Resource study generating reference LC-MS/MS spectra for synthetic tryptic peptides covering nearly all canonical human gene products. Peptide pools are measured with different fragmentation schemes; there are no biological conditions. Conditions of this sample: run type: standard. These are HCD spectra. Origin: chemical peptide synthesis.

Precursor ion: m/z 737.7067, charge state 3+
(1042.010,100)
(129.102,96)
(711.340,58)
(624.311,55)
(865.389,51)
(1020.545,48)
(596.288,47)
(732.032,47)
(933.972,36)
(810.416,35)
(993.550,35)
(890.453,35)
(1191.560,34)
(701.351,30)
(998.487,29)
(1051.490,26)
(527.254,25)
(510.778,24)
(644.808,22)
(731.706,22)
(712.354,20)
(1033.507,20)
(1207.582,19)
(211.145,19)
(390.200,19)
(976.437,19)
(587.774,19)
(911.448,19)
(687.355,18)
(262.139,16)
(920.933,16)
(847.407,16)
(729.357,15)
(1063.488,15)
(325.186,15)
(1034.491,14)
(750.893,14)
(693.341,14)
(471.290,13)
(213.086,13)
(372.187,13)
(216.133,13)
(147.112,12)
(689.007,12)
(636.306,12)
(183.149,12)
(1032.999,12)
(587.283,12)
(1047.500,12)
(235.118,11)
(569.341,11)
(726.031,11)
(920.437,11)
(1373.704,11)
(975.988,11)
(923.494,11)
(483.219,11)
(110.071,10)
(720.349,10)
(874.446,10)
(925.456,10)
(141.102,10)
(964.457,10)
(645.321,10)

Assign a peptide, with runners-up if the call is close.
KSESPFRETEPLVSPHQDK (prob. 0.99)

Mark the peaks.
H immonium at 110.071; y1-H2O+ at 129.102; y1+ at 147.112; internal PL-CO at 183.149; internal PL at 211.145; b2+ at 216.133; internal PH at 235.118; y2+ at 262.139; y3-H2O+ at 372.187; y3+ at 390.200; y9++ at 510.778; y4+ at 527.254; b10-H2O++ at 587.283; b10-NH3++ at 587.774; b10++ at 596.288; y5+ at 624.311; b11-NH3++ at 636.306; b11++ at 644.808; y6-H2O+ at 693.341; b12++ at 701.351; y6+ at 711.340; precursor-H2O+++ at 731.706; precursor-NH3+++ at 732.032; b13++ at 750.893; y7+ at 810.416; y15++ at 890.453; b16++ at 911.448; y8+ at 923.494; y16-NH3++ at 925.456; y16++ at 933.972; y17++ at 998.487; y9+ at 1020.545; b18++ at 1032.999; y18-NH3++ at 1033.507; y18++ at 1042.010; b10+ at 1191.560

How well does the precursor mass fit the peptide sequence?
Taking 737.7062 as the calculated m/z, the error equals +0.7 ppm.